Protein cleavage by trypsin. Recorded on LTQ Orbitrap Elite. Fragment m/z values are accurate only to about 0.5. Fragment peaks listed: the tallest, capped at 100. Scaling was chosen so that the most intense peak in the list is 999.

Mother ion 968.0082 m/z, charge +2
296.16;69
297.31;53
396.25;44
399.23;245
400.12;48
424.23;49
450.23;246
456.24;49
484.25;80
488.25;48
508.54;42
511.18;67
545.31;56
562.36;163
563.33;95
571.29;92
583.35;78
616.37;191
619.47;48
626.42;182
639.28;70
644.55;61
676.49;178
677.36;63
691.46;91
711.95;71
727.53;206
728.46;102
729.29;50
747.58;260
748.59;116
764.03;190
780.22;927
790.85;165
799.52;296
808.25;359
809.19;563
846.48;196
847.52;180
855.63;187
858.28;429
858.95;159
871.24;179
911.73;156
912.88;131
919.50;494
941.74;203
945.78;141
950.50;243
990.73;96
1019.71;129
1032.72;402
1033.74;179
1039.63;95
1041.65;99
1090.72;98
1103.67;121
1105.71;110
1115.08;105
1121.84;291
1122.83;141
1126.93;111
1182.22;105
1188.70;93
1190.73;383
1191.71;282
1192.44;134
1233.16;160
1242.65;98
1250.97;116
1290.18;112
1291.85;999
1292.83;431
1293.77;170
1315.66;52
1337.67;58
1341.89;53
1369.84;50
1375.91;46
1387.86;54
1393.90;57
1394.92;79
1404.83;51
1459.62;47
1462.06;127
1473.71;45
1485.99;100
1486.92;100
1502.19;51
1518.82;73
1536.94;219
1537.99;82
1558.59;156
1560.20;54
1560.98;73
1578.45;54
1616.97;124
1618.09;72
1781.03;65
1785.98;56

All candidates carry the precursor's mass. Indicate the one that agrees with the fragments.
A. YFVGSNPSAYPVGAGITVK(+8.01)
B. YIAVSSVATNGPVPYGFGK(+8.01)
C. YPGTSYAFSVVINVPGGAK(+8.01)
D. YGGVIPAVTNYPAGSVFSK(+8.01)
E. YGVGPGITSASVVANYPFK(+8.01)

Best fit: E
Matched ions (b and y): 2 for A, 2 for B, 3 for C, 6 for D and 21 for E.

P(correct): 0.99
Peak annotations:
456.24  b(5)-H2O+
562.36  y(4)+
626.42  b(7)-H2O+
644.55  b(7)+
676.49  y(5)+
677.36  y(5)+ M+1
727.53  b(8)-H2O+
728.46  b(8)-H2O+ M+1
747.58  y(6)+
748.59  y(6)+ M+1
780.22  y(15)++
846.48  y(7)+
858.28  y(17)++
945.78  y(8)+
990.73  b(11)+
1032.72  y(9)+
1033.74  y(9)+ M+1
1103.67  y(10)+
1188.70  b(13)+
1190.73  y(11)+
1191.71  y(11)+ M+1
1291.85  y(12)+
1292.83  y(12)+ M+1
1387.86  y(13)-NH3+
1404.83  y(13)+
1462.06  y(14)+
1518.82  b(16)-H2O+
1536.94  b(16)+
1537.99  b(16)+ M+1
1616.97  b(17)-NH3+
1618.09  b(17)-NH3+ M+1
1781.03  b(18)+